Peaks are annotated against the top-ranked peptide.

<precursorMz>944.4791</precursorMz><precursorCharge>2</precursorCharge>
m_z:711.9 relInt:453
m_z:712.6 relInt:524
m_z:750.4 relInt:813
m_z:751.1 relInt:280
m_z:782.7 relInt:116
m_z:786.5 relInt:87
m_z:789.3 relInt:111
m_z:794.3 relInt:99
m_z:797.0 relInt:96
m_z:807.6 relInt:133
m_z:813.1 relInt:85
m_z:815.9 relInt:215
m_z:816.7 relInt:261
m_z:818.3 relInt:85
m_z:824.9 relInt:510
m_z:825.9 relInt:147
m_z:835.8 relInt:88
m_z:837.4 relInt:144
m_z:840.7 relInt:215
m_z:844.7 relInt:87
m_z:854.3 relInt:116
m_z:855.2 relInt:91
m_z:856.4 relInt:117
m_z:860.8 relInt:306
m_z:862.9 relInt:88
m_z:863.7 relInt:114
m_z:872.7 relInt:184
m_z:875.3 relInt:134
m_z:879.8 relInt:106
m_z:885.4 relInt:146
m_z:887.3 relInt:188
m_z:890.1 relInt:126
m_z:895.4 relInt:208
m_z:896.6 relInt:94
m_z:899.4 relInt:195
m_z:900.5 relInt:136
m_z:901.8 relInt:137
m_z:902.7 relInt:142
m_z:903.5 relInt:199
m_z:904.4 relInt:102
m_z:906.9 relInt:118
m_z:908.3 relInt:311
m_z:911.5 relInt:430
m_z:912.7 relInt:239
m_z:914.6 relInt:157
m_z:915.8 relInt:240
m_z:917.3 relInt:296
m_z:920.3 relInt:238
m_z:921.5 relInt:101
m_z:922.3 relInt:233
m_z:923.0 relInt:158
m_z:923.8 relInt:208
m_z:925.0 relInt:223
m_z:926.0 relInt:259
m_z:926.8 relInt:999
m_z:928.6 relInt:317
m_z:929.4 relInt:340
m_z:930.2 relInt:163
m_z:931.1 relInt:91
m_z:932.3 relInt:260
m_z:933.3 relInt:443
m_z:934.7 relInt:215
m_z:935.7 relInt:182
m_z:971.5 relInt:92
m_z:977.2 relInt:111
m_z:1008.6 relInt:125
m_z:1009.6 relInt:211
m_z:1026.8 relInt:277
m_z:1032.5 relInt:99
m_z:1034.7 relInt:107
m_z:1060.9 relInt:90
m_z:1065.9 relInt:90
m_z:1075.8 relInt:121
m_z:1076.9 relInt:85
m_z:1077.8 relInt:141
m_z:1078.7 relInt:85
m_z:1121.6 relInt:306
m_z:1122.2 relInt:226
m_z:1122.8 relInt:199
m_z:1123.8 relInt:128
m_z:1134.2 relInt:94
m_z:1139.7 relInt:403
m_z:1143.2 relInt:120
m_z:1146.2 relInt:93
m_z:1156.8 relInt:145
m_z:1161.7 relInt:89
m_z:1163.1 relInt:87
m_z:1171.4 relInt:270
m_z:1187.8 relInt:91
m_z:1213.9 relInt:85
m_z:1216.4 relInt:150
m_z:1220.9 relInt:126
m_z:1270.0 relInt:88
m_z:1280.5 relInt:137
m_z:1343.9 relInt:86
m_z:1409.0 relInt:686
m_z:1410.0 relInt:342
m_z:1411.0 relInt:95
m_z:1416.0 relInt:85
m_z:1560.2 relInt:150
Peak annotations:
- 711.9: y_7
- 840.7: y_8
- 911.5: y_9
- 912.7: y_9 isotope
- 1026.8: y_10
- 1139.7: y_11
- 1416.0: y_13
Ranked matches:
#1 GTVASGFELDAEGHVTAVK 0.99
Modified residues: none | Molecular formula: C82H130N22O29 | Calculated mass: 1886.9374 Da | Mass error: +3.3 ppm | Share of listed intensity explained: 11% | Backbone bonds with an ion: 6 of 18 | Precursor neutral mass: 1886.944 Da

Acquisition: Sampled organism(s): Selaginella moellendorffii. Sample conditions: run type: fraction series; material: green tissue; extract: native protein extract, size exclusion chromatography; fraction: SEC fraction 20. The protease used was trypsin. The instrument was Orbitrap Fusion Lumos. Fragment tolerance: 0.5 m/z.